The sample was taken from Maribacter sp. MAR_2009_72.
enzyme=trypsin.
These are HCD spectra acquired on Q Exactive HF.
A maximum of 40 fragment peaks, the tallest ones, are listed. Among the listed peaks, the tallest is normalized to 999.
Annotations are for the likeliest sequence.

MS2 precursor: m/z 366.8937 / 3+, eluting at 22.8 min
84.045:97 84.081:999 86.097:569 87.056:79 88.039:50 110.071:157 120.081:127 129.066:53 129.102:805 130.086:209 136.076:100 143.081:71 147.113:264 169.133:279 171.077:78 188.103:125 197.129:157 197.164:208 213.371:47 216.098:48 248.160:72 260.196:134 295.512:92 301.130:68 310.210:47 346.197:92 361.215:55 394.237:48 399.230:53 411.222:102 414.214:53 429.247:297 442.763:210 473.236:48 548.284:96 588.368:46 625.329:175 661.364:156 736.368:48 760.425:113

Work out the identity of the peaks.
147.113	y1 +K
248.160	y2 +T
411.222	y3 +Y
548.284	y4 +H
661.364	y5 +L
760.425	y6 +V
429.247	y7++ +P
129.102	y1-H2O
130.086	y1-NH3
361.215	precursor-NH3+++
310.210	internal IPV
414.214	internal LHY
84.081	Imm-K-NH3
86.097	Imm-L/I
110.071	Imm-H
136.076	Imm-Y

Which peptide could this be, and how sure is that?
- KIPVLHYTK [0.99]

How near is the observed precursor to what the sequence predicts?
Since the calculated m/z is 366.8938, the error works out to -0.4 ppm.

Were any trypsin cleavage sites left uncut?
Total missed: 1 (after K1).

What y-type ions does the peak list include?
y1, y2, y3, y4, y5, y6 and y7.

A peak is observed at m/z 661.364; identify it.
The signal at m/z 661.364 corresponds to y5, namely the last 5 residues (LHYTK), charge 1+.